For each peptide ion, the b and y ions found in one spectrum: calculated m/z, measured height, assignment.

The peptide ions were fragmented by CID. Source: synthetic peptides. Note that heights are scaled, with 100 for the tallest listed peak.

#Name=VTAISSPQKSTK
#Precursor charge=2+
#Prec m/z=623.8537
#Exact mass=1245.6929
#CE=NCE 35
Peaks
201.123, 4 b2+
248.160, 5 y2+
272.160, 12 b3+
335.193, 8 y3+
344.703, 1 y6++
385.245, 8 b4+
388.219, 2 y7++
431.735, 6 y8++
463.287, 10 y4+
472.277, 6 b5+
488.277, 17 y9++
500.277, 3 b10++
523.796, 52 y10++
559.309, 13 b6+
574.320, 54 y11++
656.361, 2 b7+
688.399, 31 y6+
775.431, 41 y7+
784.420, 4 b8+
862.463, 100 y8+
912.515, 6 b9+
975.547, 17 y9+
999.547, 7 b10+
1046.584, 22 y10+
1100.595, 17 b11+
1147.632, 1 y11+

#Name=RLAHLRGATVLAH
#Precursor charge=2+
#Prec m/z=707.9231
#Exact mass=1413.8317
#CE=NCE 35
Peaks
227.114, 3 y2+
270.192, 1 b2+
306.179, 1 y6++
340.198, 3 y3+
341.230, 3 b3+
374.240, 2 b6++
438.270, 1 b8++
439.266, 4 y4+
469.283, 4 y9++
478.288, 11 b4+
488.794, 2 b9++
538.328, 5 b10++
540.314, 3 y5+
573.331, 3 y11++
591.373, 7 b5+
594.870, 41 b11++
611.351, 1 y6+
629.873, 8 y12++
630.388, 100 b12++
668.373, 22 y7+
747.474, 8 b6+
804.495, 1 b7+
824.474, 2 y8+
875.532, 1 b8+
937.558, 5 y9+
976.580, 1 b9+
1074.617, 3 y10+
1075.648, 3 b10+
1145.654, 3 y11+
1188.732, 1 b11+
1258.738, 13 y12+
1259.770, 14 b12+

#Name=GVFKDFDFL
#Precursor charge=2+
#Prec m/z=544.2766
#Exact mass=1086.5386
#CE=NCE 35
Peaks
157.097, 2 b2+
279.170, 24 y2+
304.166, 5 b3+
347.682, 1 b6++
394.197, 7 y3+
405.195, 2 b7++
432.261, 7 b4+
466.232, 26 y7++
478.729, 67 b8++
515.766, 10 y8++
656.293, 7 y5+
694.356, 15 b6+
784.388, 11 y6+
809.383, 54 b7+
931.456, 49 y7+
956.451, 100 b8+

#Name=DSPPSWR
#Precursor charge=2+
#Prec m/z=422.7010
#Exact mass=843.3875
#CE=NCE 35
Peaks
175.119, 3 y1+
203.066, 4 b2+
273.145, 1 y4++
300.119, 1 b3+
321.672, 100 y5++
361.198, 1 y2+
365.188, 1 y6++
397.172, 1 b4+
448.230, 1 y3+
545.283, 11 y4+
642.336, 10 y5+
670.283, 1 b6+